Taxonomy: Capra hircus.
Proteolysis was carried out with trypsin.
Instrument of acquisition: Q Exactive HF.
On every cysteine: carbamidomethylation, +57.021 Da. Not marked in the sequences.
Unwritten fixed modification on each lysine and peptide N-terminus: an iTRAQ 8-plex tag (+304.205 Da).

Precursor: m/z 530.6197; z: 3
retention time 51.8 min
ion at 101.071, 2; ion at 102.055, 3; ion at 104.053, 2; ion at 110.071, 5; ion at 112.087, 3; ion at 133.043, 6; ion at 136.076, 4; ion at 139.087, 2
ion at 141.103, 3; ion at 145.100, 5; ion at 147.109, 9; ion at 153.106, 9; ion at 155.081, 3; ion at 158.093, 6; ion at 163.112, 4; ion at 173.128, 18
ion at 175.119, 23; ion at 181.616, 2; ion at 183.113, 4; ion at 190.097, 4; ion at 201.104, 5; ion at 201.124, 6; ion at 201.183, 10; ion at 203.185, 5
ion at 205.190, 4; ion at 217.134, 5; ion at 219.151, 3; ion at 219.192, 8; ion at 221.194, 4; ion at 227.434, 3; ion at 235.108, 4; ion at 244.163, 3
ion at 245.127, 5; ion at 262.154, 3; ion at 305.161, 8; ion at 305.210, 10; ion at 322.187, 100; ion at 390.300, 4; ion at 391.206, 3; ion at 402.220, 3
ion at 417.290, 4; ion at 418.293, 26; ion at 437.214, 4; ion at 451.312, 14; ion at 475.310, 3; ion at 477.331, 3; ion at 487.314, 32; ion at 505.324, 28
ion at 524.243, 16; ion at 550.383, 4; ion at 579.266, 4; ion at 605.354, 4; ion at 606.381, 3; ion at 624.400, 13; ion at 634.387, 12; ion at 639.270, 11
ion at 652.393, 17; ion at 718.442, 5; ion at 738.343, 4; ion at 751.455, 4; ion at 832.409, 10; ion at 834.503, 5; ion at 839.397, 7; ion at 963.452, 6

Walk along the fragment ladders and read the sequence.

The precursor at m/z 530.6197, charge 3+, has a neutral mass of 1588.837 Da.

y series, read from the C-terminus, beginning at water plus a proton (19.018):
y1 175.119: +156.101 = R
y2 322.187: +147.068 = F
y3 437.214: +115.027 = a mass that would fit D
y4 524.243: +87.029 = S
y5 639.270: +115.027 = D
y6 738.343: +99.073 = V
y7 839.397: +101.054 = T
From the last y ion to the whole peptide (MH+): 750.45 = unidentified residues

b ions, from the N-terminus, starting at a proton (1.007):
b1 418.293: +417.286 = L/I with the terminal +304.21
b2 505.324: +87.031 = S
b3 652.393: +147.069 = F
b4 751.455: +99.062 = V

Result: LSFVTVDS(115.027 Da)FR, incomplete where a mass is shown. Any L could be I.

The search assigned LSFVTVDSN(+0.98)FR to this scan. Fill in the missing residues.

115.027 = N(+0.98) (calculated 115.027)
Calculated mass 1588.840 Da; observed 1588.837 Da.

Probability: 0.99
Matched peaks: 175.119 [y1], 322.187 [y2], 437.214 [y3], 524.243 [y4], 639.270 [y5], 738.343 [y6], 839.397 [y7], 418.293 [b1], 505.324 [b2], 652.393 [b3], 751.455 [b4], 158.093 [y1-NH3], 305.161 [y2-NH3], 487.314 [b2-H2O], 634.387 [b3-H2O], 834.503 [b5-H2O], 390.300 [a1], 477.331 [a2], 624.400 [a3], 173.128 [int VT-CO], 183.113 [int VT-H2O], 201.124 [int VT], 235.108 [int SF], 112.087 [imm R-NH3], 305.210 [tag ion]